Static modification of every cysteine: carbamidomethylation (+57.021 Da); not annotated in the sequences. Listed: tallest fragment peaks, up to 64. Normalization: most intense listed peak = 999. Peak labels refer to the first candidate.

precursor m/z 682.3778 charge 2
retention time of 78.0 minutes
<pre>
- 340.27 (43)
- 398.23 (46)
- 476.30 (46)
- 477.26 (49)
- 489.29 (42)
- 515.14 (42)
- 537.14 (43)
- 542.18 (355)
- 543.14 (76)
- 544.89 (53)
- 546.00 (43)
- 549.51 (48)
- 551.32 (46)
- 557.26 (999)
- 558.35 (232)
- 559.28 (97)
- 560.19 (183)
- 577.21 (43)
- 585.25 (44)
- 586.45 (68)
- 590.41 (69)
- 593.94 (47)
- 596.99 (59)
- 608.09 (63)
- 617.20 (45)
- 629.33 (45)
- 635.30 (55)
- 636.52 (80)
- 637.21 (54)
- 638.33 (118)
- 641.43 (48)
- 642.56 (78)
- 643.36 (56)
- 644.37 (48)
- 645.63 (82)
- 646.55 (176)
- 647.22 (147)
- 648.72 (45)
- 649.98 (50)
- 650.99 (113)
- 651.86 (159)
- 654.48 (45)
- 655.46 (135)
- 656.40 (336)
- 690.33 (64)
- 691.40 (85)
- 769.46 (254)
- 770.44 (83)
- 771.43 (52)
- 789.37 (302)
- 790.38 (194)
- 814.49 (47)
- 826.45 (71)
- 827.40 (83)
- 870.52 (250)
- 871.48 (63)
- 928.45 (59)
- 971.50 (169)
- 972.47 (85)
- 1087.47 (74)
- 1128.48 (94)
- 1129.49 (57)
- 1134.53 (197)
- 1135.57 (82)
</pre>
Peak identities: b_4-H2O 476.30, y_5 557.26, y_5 iso1 558.35, b_5-H2O 577.21, y_6-H2O 638.33, y_6 656.40, b_6-H2O 690.33, y_7 769.46, y_7 iso1 770.44, b_7-H2O 789.37, y_8 870.52, y_8 iso1 871.48, y_9 971.50, y_9 iso1 972.47, b_10-H2O 1128.48, y_10 1134.53, y_10 iso1 1135.57
Candidate: QTYTTLVPIEAK [0.99]
Formula: C62H102N14O20; Theoretical neutral mass: 1362.7395 Da; Source protein: RE56164p (Npc2g, Q8IGP0); Location: 126-137

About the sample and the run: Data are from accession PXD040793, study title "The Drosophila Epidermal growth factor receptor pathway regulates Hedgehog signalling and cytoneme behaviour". The sample originates from Drosophila melanogaster. Conditions of this sample: material: whole larvae; genotype: act-Gal4, Gal80ts > UAS-Ihog-RFP; treatment: RFP-Trap pull-down of Ihog-RFP; time: 18 h transgene expression; extract: RFP-Trap immunoprecipitate. Protein digestion was performed with trypsin. Fragmentation by CID; spectra measured on LTQ Orbitrap Velos. MS2 resolution: low (0.5 m/z tolerance).